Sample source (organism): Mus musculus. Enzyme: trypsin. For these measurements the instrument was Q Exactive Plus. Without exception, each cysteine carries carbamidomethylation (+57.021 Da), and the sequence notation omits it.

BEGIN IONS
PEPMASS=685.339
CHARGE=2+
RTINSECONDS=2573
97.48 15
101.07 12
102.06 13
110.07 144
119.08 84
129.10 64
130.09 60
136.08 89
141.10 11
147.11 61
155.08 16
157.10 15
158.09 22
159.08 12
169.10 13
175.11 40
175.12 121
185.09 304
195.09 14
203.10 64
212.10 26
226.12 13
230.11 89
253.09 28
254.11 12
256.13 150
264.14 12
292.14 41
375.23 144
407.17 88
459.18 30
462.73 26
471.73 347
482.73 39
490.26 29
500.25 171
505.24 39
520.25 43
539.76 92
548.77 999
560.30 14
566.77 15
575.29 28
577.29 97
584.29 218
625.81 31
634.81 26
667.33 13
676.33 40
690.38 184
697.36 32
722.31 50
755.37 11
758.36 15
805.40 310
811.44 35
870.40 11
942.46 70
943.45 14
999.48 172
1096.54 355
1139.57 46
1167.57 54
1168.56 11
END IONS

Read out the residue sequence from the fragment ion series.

A neutral mass of 1368.663 Da follows from the precursor at m/z 685.339 with charge 2+.

Take water plus a proton (19.018) as the start and read the y series from the C-terminus:
y1 175.12: +156.10 = R
y3 375.23: +200.11 = a gap (could be L/I + S, or T + V, in either order)
y4 490.26: +115.03 = D
y5 577.29: +87.03 = S
y6 690.38: +113.09 = L/I
y7 805.40: +115.02 = D
y8 942.46: +137.06 = H
y9 999.48: +57.02 = G
y10 1096.54: +97.06 = P
y11 1167.57: +71.03 = A
The last y ion falls 202.10 short of MH+, which corresponds to perhaps T + T

What the steps support is [202.10 Da]APGHDLSD[200.11 Da]R; they leave the rest open. Read L as L or I.

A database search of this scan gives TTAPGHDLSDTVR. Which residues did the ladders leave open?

Gap 202.10 -> TT (202.095)
Gap 200.11 -> TV (200.116)
Whole peptide: calculated 1368.663 Da, measured 1368.663.

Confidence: confident
Assigned peaks:
110.07  immonium H
141.10  internal AP-CO
155.08  internal PG
158.09  y1-NH3
169.10  internal AP
175.11  a2
175.12  y1
185.09  b2-H2O
195.09  internal GH
203.10  b2
226.12  internal APG
253.09  internal HD
256.13  b3-H2O
292.14  internal PGH
375.23  y3
407.17  internal PGHD
462.73  y8-H2O²⁺
471.73  y8²⁺
490.26  y4
500.25  y9²⁺
520.25  internal PGHDL
539.76  y10-H2O²⁺
548.77  y10²⁺
575.29  y11-H2O²⁺
577.29  y5
584.29  y11²⁺
625.81  y12-H2O²⁺
634.81  y12²⁺
676.33  prec-H2O²⁺
690.38  y6
805.40  y7
942.46  y8
999.48  y9
1096.54  y10
1167.57  y11